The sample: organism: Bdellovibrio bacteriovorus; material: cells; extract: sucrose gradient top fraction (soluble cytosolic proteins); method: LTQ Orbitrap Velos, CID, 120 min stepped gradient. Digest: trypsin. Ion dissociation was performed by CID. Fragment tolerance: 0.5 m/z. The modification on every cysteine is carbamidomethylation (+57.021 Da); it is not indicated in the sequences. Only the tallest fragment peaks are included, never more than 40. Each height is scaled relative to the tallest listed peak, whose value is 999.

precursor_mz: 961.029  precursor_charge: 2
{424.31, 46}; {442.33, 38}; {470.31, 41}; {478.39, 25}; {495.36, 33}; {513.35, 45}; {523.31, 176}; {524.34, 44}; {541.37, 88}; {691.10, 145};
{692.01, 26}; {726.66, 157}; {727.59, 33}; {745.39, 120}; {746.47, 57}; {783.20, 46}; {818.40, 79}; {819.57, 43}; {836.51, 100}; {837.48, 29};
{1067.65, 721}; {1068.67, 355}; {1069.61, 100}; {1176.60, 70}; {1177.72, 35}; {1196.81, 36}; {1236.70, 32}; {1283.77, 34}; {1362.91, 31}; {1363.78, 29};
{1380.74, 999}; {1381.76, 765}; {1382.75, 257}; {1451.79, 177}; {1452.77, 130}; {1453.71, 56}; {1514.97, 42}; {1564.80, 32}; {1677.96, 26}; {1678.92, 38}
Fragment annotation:
y6: 745.39
y10: 1067.65
y12: 1283.77
y13: 1380.74
y13^2: 691.10
y14: 1451.79
y14^2: 726.66
y15: 1564.80
y15^2: 783.20
b5: 470.31
b6: 541.37
b13: 1176.60
b16: 1514.97
b6-18: 523.31
b9-18: 836.51
a5: 442.33
a6: 513.35
y6 13C: 746.47
y10 13C: 1068.67
b13 13C: 1177.72
y13 13C: 1381.76
y14 13C: 1452.77
Ranked matches: {"VGSILAPSEPGPAPLQYPK": "99%"}
Modifications: none; Molecular formula: C89H141N21O26; Calculated mass: 1920.0357 Da; Share of listed intensity explained: 82%; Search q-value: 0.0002; From protein: Putative UVB-resistance protein (Bd2486, Q6MKB8); Location: 33-51; Taxon: Bdellovibrio bacteriovorus; Observed mass: 1920.043 Da